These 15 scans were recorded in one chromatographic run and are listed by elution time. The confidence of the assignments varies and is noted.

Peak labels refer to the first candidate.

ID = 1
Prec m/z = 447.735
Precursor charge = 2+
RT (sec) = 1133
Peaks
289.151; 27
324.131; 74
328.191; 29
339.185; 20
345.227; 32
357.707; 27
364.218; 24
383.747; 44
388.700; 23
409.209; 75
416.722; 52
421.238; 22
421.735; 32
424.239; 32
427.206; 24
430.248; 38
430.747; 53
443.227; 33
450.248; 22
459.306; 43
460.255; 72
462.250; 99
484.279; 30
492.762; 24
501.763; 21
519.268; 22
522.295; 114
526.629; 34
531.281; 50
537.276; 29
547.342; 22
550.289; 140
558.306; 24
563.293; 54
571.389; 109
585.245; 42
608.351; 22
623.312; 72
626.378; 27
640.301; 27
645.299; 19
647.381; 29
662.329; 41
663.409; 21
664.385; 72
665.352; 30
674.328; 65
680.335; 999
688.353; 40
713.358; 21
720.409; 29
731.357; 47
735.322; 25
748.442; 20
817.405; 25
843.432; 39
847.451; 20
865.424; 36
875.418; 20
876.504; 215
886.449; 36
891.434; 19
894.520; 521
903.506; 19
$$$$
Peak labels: y4 = 460.255, y5 = 623.312, y6 = 680.335, y4-NH3 = 443.227, y6-H2O = 662.329, y7-NH3^2+ = 388.700
Peptide: TIGYGVER
Est. probability: 90%
Bond coverage: 3 of 7
Neutral mass: 893.455 Da

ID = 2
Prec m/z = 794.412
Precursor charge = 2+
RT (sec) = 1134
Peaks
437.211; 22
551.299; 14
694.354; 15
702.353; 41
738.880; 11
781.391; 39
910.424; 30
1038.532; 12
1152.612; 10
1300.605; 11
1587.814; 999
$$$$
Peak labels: y6 = 694.354, y7 = 781.391, y8 = 910.424, y9 = 1038.532, y12^2+ = 702.353, b4 = 437.211, b12 = 1300.605, p = 1587.814
Peptide: IAHDIKESGAYDIR
Est. probability: 90%
Bond coverage: 7 of 13
Neutral mass: 1586.809 Da

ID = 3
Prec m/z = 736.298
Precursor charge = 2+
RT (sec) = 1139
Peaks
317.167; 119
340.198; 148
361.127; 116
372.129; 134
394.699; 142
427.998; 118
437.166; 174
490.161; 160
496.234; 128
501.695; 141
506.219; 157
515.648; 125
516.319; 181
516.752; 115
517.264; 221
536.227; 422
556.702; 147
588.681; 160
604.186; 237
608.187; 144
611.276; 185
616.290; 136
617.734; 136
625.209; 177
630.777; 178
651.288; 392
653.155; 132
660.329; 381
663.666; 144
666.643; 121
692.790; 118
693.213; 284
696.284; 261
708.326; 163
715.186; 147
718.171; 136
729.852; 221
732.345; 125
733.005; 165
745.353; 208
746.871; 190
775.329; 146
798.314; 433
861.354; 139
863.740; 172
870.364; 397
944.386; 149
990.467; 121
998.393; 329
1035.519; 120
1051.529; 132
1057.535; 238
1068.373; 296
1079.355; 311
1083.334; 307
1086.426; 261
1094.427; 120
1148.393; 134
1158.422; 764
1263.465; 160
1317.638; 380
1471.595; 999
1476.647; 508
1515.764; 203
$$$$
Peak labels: y5 = 651.288, y6 = 798.314, y8 = 998.393, y9 = 1158.422, y9-CH4SO = 1094.427, p = 1471.595
Peptide: EAIC(cam)EAM(ox)SEEMR
Est. probability: 90%
Bond coverage: 4 of 11
Neutral mass: 1470.581 Da

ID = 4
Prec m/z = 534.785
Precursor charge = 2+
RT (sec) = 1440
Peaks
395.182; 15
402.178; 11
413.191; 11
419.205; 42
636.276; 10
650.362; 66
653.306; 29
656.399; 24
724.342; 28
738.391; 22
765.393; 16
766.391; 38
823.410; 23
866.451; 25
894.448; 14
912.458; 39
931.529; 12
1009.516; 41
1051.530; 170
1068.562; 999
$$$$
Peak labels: y6 = 650.362, y7 = 765.393, y8 = 912.458, b3 = 419.205, b5 = 653.306, b6 = 766.391, b7 = 823.410, b8 = 894.448, b3-NH3 = 402.178, b5-NH3 = 636.276, a6 = 738.391, a8 = 866.451, p = 1068.562
Peptide: RFDYALGAR
Est. probability: 99%
Bond coverage: 7 of 8
Neutral mass: 1067.555 Da

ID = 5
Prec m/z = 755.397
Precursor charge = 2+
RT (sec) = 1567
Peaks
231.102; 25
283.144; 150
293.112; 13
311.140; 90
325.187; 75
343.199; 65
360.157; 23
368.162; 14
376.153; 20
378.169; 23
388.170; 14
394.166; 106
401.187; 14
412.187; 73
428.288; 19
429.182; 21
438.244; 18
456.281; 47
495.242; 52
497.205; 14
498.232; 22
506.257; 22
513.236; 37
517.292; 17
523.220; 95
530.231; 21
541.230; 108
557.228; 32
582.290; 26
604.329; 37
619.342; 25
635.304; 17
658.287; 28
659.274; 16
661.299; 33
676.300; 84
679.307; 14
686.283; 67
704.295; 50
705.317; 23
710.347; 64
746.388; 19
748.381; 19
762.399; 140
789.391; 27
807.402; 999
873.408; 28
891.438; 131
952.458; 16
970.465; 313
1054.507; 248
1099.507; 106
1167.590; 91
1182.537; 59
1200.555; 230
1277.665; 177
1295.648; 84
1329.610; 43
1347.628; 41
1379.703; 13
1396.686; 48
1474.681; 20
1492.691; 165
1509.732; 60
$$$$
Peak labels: y4 = 517.292, y5 = 604.329, y7 = 762.399, y8 = 891.438, y9 = 1054.507, y10 = 1167.590, y11 = 1295.648, y12 = 1396.686, b3 = 343.199, b4 = 456.281, b5 = 619.342, b6 = 748.381, b3-H2O = 325.187, a4 = 428.288, p-H2O^2+ = 746.388, internal TQIY = 506.257
Peptide: ITQIYEGTSEIQK
Est. probability: 99%
Bond coverage: 8 of 12
Neutral mass: 1508.779 Da
Probable co-eluting peptide: YFTEYPAGSGQYK/2 at m/z 755.84, with b2 = 311.140, b3 = 412.187, b4 = 541.230, y5 = 582.290, b5 = 704.295, y7 = 710.347, y8 = 807.402, y9 = 970.465, y10 = 1099.507, y11 = 1200.555, y12 = 1347.628

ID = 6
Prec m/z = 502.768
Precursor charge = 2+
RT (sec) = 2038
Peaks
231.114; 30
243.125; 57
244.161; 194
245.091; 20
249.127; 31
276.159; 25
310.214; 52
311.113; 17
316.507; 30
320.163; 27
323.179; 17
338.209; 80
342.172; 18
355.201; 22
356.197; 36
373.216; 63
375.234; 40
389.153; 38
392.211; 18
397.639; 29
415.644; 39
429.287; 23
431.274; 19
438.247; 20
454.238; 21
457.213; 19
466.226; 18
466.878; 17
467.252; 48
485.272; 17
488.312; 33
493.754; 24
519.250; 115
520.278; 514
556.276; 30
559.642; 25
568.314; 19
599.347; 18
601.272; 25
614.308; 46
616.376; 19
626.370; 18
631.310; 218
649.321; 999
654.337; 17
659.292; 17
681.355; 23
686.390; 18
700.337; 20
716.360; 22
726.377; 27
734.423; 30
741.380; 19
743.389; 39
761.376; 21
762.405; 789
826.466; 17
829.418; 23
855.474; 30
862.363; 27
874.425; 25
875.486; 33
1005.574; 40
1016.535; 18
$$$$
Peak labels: y2 = 244.161, y4 = 520.278, y5 = 649.321, y6 = 762.405, y7 = 875.486, y7^2+ = 438.247, b6 = 761.376, y3-H2O = 355.201, y5-H2O = 631.310, b3-H2O = 338.209, b4-H2O = 467.252, b5-H2O = 614.308, internal IEFE = 519.250
Peptide: ELIEFEPK
Est. probability: 99%
Bond coverage: 5 of 7
Neutral mass: 1003.521 Da

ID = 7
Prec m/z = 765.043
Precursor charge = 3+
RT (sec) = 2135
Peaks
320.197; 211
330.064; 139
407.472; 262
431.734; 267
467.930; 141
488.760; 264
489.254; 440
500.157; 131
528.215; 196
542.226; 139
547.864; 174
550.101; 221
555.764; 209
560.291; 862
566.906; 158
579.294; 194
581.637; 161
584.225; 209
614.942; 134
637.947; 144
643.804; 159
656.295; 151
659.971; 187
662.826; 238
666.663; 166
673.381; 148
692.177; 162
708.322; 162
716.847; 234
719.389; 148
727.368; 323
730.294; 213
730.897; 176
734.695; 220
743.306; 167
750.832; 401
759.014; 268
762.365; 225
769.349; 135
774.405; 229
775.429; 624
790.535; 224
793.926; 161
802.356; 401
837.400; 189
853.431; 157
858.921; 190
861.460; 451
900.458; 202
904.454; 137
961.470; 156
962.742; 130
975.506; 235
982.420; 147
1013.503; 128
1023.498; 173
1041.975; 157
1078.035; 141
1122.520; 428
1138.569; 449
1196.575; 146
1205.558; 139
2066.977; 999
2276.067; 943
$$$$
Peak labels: y3 = 489.254, y4 = 560.291, y5 = 673.381, y7 = 861.460, y8 = 975.506, y9 = 1138.569, y16^2+ = 904.454, b9 = 1013.503, b13^2+ = 716.847, b13-NH3^2+ = 708.322, b15-NH3^2+ = 802.356, b16-NH3^2+ = 858.921
Peptide: NLEEGKIDNAAYNSTLAQWR
Est. probability: 90%
Bond coverage: 8 of 19
Neutral mass: 2292.107 Da

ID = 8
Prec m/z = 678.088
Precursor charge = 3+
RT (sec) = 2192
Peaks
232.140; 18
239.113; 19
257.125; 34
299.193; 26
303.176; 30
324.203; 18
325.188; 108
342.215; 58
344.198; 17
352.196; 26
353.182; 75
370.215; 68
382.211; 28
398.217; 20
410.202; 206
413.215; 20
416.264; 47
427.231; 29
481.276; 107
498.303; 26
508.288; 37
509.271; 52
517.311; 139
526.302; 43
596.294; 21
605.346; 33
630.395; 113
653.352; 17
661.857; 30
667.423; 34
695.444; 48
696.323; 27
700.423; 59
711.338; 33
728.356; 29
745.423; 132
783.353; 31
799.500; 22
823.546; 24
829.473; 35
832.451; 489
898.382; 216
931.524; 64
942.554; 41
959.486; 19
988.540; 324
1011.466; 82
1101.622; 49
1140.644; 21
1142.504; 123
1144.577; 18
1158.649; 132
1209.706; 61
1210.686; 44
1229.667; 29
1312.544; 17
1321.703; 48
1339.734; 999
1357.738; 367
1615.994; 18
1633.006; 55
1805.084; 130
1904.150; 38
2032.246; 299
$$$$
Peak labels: y6 = 700.423, y7 = 829.473, y8 = 942.554, y11 = 1209.706, y11^2+ = 605.346, y15 = 1633.006, y17 = 1805.084, y18 = 1904.150, b7 = 695.444, b8 = 823.546, y15-NH3 = 1615.994, p = 2032.246
Peptide: KVTAPVVKPAVIEPITEIK
Est. probability: 90%
Bond coverage: 8 of 18
Neutral mass: 2031.242 Da
Probable co-eluting peptide: VIMIDSTDFEGK/2 at m/z 677.83, with y6 = 696.323, y7 = 783.353, y8 = 898.382, y9 = 1011.466, y10 = 1142.504

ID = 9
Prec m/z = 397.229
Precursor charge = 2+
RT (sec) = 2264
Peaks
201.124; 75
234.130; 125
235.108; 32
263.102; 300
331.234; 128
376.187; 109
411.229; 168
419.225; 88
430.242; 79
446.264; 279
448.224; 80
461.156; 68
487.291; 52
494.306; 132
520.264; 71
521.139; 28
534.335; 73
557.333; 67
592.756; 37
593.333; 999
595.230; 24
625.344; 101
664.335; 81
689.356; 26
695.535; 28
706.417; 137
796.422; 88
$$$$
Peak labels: y3 = 331.234, y4 = 446.264, y5 = 593.333, y6 = 706.417, b2 = 201.124, internal FD-CO = 235.108, internal FD = 263.102, internal IFD = 376.187
Peptide: SIFDLAK
Est. probability: 95%
Bond coverage: 4 of 6
Neutral mass: 792.443 Da

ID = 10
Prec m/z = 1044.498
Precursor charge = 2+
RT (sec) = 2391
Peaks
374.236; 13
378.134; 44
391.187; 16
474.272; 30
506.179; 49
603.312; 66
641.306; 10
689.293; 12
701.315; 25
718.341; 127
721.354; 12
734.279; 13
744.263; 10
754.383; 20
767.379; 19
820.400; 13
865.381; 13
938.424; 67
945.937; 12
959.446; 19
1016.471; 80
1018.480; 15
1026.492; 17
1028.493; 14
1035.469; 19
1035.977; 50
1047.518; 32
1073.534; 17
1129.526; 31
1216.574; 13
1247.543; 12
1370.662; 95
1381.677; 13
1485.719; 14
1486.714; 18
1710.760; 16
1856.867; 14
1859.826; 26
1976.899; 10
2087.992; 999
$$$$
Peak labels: y3 = 374.236, y8 = 1016.471, y10 = 1216.574, y12 = 1370.662, y16^2+ = 938.424, b4 = 474.272, b5 = 603.312, b6 = 718.341, b9 = 959.446, y15-H2O = 1710.760, b6-NH3 = 701.315, p-NH3^2+ = 1035.977, p = 2087.992
Peptide: IVFNEDPGSISYNDYNLK
Est. probability: 90%
Bond coverage: 8 of 17
Neutral mass: 2086.981 Da

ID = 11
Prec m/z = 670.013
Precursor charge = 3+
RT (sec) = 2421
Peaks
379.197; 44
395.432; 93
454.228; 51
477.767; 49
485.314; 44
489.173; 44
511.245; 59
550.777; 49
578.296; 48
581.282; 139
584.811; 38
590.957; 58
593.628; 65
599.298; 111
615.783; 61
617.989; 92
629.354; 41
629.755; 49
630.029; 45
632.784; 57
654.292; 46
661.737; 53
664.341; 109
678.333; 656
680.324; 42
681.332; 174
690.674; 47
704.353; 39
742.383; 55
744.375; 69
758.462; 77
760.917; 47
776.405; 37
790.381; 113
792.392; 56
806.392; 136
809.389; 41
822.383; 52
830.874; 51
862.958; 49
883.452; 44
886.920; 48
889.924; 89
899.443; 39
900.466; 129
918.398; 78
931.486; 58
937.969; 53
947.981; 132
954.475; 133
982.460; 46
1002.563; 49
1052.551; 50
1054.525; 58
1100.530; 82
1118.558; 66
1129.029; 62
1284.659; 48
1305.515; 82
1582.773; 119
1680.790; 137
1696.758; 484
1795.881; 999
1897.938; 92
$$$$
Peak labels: y3 = 379.197, y5 = 581.282, y6 = 678.333, y7 = 806.392, y8^2+ = 454.228, y9 = 1054.525, y16 = 1795.881, y16^3+ = 599.298, y17^2+ = 947.981, b9^2+ = 477.767, y16-NH3^2+ = 889.924, p-NH3^3+ = 664.341
Peptide: LVVDGNKIDFTQPMAMTK
Est. probability: 90%
Bond coverage: 8 of 17
Neutral mass: 2007.017 Da

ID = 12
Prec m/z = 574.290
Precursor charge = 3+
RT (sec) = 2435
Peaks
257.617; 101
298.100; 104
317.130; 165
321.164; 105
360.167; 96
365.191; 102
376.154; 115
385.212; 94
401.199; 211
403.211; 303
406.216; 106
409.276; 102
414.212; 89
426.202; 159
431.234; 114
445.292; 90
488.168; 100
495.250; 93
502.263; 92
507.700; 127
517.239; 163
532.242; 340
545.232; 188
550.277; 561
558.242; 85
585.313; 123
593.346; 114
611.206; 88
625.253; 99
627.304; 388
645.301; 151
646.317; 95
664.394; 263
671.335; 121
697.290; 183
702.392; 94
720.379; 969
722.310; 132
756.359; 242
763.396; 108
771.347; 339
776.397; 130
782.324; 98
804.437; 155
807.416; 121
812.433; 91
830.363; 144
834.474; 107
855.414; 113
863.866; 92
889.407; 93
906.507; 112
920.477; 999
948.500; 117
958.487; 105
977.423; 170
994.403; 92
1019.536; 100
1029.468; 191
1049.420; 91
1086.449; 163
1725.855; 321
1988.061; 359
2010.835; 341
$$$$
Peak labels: y3 = 403.211, y4 = 550.277, y6 = 720.379, y8 = 948.500, y9 = 1019.536, b5 = 532.242, b8-NH3 = 756.359
Peptide: TTNTNIGADIGLFNNR
Est. probability: 90%
Bond coverage: 6 of 15
Neutral mass: 1719.848 Da

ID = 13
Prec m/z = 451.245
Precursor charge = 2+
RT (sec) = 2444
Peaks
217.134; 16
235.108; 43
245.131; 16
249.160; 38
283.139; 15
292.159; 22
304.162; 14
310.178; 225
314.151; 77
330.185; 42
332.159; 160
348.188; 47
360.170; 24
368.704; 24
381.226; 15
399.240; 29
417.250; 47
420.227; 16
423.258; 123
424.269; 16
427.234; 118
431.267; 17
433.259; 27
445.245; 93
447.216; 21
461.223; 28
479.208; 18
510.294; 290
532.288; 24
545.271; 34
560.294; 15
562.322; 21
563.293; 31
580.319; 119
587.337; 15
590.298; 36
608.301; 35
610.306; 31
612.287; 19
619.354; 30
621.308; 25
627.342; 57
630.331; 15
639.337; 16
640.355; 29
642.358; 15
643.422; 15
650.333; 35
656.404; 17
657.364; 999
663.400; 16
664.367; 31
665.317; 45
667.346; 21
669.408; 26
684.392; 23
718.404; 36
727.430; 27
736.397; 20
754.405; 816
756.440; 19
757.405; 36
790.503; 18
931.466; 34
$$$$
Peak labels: y2 = 310.178, y3 = 423.258, y4 = 510.294, y5 = 657.364, y6 = 754.405, b2 = 245.131, y6-H2O = 736.397, y6-H2O^2+ = 368.704, b4-H2O = 461.223, a2 = 217.134, internal FS = 235.108, internal PFS-H2O = 314.151, internal PFS = 332.159, internal PFSL = 445.245
Peptide: FPFSLYK
Est. probability: 99%
Bond coverage: 5 of 6
Neutral mass: 900.475 Da

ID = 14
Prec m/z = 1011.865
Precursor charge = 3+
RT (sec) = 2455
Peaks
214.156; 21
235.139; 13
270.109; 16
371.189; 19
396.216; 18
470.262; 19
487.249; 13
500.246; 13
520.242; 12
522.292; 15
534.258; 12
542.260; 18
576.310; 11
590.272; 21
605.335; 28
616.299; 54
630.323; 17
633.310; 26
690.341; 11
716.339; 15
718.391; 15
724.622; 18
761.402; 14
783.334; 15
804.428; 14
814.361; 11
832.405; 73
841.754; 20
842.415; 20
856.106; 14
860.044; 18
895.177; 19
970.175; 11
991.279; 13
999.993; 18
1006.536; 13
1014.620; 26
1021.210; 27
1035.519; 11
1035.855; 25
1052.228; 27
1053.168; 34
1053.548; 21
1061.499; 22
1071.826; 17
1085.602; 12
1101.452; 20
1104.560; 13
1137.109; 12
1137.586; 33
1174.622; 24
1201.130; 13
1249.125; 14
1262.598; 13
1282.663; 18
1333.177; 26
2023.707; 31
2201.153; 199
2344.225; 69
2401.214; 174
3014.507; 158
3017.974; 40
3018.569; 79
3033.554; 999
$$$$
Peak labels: y6 = 576.310, y23^2+ = 1137.109, y24 = 2344.225, y25 = 2401.214, y25^2+ = 1201.130, y26^2+ = 1282.663, b3 = 371.189, b4 = 470.262, b6 = 690.341, b8 = 832.405, y5-H2O = 487.249, b5-NH3 = 616.299, a2 = 214.156, a8 = 804.428, p = 3033.554
Peptide: QLEVYGAAPASQASIDAYVNAKPLAAGTEK
Est. probability: 60%
Neutral mass: 3032.573 Da

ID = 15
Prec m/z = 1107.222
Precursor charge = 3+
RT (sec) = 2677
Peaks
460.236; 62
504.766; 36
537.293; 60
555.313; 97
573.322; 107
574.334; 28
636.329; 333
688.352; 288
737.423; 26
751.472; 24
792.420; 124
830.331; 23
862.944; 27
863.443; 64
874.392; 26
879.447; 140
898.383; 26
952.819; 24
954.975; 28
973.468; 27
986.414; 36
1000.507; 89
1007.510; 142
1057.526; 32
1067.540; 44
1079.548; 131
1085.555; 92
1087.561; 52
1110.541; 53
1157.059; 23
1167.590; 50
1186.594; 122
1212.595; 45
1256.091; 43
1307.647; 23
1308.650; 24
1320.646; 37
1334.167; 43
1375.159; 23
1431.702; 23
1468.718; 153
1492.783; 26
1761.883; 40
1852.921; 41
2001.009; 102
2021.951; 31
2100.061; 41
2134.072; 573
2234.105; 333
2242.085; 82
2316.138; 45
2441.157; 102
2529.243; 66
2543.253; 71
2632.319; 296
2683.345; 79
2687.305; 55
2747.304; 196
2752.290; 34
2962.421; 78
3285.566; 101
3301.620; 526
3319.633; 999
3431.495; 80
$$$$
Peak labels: y6 = 636.329, y8 = 792.420, y9 = 879.447, y10 = 1007.510, y13 = 1320.646, y20 = 2134.072, y20^2+ = 1067.540, y22^2+ = 1167.590, y25 = 2632.319, y26 = 2747.304, b5 = 460.236, b6 = 573.322, b7 = 688.352, b11 = 1085.555, b12 = 1186.594, b18 = 1852.921, b21 = 2242.085, b23 = 2441.157, y17-H2O = 1761.883, y22-H2O = 2316.138, y25-H2O^2+ = 1307.647, b6-H2O = 555.313, p = 3319.633
Peptide: ATSVTIDPSNVTPEQLAQFNQAQSGVSSSLSR
Est. probability: 90%
Bond coverage: 13 of 31
Neutral mass: 3318.644 Da

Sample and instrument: Sample source (organism): Flavobacterium johnsoniae. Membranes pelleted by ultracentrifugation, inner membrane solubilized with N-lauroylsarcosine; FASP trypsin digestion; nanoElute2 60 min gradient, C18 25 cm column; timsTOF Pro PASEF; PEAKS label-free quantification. enzyme=trypsin. The data come from timsTOF Pro.